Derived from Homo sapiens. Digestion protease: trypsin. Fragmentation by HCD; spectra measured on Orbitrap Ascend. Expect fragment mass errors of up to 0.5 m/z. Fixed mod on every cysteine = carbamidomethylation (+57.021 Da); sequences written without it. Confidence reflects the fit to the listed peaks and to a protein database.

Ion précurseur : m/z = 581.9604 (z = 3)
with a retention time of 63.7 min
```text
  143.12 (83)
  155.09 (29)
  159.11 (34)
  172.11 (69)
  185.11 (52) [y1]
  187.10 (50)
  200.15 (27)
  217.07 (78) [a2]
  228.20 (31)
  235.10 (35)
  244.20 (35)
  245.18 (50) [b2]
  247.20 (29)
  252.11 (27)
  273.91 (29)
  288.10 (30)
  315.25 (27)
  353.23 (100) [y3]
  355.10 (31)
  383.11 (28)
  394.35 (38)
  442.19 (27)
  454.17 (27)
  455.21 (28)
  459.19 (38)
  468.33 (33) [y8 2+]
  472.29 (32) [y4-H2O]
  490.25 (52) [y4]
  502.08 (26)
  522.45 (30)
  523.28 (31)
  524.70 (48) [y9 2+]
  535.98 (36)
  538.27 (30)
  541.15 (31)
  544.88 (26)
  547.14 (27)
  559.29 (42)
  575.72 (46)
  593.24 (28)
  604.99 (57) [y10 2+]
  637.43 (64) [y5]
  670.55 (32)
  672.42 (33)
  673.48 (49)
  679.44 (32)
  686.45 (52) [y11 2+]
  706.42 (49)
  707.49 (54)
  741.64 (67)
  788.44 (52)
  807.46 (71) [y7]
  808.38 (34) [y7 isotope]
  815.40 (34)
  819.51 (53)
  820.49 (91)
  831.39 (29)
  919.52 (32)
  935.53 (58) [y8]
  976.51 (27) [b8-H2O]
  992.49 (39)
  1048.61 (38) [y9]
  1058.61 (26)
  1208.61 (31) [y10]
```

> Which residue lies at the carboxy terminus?
Arginine (R)

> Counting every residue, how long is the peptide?
It has 14 residues.

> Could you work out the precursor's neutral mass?
Neutral mass: 1742.859 Da; formula: (m/z − 1.00728) × 3.

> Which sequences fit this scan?
* MLQYCLQGLFHPAR(+10) (99%)